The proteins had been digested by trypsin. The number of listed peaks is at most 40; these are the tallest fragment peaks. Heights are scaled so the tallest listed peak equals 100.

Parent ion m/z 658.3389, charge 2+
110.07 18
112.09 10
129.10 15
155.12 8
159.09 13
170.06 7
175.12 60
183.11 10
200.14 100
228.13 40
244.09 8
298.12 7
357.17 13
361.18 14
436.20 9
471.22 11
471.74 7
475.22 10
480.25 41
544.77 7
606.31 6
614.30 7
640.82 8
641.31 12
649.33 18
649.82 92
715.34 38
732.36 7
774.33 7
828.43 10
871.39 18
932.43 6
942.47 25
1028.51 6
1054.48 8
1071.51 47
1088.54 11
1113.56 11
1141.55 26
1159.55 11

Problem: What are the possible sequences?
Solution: {"NIENITNRGER": "99%"}

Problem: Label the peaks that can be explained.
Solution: a2 200.14, p-NH3^2 649.82, y1 175.12, y9-NH3 1071.51, y8^2 480.25, b2 228.13, y6-NH3 715.34, b10 1141.55, y8-NH3 942.47, p-H2O^2 649.33, y3 361.18, b3 357.17, b4 471.22, a10 1113.56, y9 1088.54, y7-NH3 828.43, Imm-R-NH3 112.09, int(EN) 244.09, y5-NH3 614.30, y6 732.36, y8-NH3^2 471.74, y9^2 544.77

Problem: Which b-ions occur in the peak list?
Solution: b2, b3, b4 and b10.

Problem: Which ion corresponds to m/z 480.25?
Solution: mz=480.25; ion=y8^2; description=the last 8 residues (NITNRGER), charge 2+